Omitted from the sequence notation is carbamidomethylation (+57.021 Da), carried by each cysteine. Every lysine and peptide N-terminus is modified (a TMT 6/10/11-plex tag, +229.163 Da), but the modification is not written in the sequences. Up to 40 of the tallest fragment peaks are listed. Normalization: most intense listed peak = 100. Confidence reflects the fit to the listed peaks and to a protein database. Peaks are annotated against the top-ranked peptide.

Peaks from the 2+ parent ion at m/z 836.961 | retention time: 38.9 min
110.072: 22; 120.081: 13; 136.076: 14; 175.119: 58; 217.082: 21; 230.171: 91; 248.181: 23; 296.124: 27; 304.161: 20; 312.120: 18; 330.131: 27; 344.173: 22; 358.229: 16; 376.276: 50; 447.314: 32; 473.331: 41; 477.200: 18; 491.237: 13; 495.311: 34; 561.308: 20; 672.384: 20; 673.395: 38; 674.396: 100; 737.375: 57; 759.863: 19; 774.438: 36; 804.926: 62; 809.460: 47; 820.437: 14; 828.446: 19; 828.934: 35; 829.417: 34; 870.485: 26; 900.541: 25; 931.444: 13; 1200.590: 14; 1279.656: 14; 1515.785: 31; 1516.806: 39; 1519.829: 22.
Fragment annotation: nothing assigned
Candidate peptides: not identified

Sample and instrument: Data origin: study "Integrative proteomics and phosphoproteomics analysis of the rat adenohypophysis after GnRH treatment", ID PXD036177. The sample under study is from Rattus norvegicus. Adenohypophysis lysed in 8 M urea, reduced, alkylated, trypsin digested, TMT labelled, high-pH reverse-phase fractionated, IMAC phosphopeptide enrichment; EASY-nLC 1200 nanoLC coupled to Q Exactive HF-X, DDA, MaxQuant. Recorded for this sample: material: adenohypophysis; multiplexed conditions: negative control and GnRH (gonadorelin) treated. Proteins were proteolysed with trypsin. Fragmentation was carried out by HCD.